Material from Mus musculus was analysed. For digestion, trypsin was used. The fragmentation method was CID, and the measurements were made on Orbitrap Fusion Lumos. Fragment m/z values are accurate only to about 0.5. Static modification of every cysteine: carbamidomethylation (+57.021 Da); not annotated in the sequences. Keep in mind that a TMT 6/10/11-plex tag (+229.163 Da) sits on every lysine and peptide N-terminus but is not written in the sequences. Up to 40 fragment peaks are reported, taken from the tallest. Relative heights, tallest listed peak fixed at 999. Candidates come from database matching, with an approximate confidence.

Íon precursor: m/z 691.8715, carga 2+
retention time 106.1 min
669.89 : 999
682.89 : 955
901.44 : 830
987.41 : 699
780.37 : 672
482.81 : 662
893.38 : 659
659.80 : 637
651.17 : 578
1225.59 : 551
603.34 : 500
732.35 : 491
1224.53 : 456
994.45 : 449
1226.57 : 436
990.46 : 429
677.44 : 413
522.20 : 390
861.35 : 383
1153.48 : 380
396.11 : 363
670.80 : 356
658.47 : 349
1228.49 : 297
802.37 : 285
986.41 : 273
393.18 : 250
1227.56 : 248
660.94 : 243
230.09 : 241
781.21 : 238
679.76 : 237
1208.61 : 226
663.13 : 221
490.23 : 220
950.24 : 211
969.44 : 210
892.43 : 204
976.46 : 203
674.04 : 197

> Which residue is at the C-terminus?
R, that is, arginine.

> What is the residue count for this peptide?
Length: 9 residues.

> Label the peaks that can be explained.
b1	393.18
y4	490.23
b2	522.20
y5	603.34
b3	651.17
p-H2O++	682.89
y6	732.35
b4	780.37
b4 isotope	781.21
y7	861.35
b5	893.38
b6-H2O	976.46
y8	990.46
b6	994.45
b8	1208.61

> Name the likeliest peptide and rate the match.
YEEELTLTR
ID confidence: almost certain

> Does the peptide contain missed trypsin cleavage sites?
No missed cleavages.

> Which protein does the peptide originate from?
Nectin-4 (Nectin4, Q8R007), residues 384 to 392.